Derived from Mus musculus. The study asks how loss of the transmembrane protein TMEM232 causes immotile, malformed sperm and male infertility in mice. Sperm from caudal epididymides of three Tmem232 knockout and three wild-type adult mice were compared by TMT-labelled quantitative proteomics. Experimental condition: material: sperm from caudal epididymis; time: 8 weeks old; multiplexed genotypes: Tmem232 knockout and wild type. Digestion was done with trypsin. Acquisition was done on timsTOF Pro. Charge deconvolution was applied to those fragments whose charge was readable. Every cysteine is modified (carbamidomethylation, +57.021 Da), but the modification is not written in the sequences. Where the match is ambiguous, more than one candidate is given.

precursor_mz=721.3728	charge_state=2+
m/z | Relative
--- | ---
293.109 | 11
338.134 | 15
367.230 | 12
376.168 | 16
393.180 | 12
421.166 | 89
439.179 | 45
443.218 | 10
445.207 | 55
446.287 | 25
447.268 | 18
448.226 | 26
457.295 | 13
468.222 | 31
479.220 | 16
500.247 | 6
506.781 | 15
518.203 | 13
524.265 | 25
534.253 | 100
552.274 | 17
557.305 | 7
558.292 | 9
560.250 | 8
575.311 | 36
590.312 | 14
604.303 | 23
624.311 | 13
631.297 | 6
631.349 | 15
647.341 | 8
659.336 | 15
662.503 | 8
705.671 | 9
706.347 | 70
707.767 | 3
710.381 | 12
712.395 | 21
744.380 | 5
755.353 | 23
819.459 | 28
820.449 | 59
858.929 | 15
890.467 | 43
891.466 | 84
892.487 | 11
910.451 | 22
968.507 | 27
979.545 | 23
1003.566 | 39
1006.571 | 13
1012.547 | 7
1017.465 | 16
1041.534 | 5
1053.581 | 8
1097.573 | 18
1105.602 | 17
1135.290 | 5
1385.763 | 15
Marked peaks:
575.311: y4
706.347: y5
819.459: y6
890.467: y7
1003.566: y8
338.134: b3
439.179: b4
552.274: b5
557.305: y4-H2O
558.292: y4-NH3
421.166: b4-H2O
534.253: b5-H2O
445.207: int(AIME)
560.250: int(IMEW)
Proposed peptide: (-17.03)-QPETLAIMEWLK
Confidence in the match: high, 99%
Monoisotopic mass: 1440.7323 Da
Precursor error: -0.9 ppm
Bond coverage: 6 of 11
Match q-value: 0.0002
Precursor neutral mass: 1440.731 Da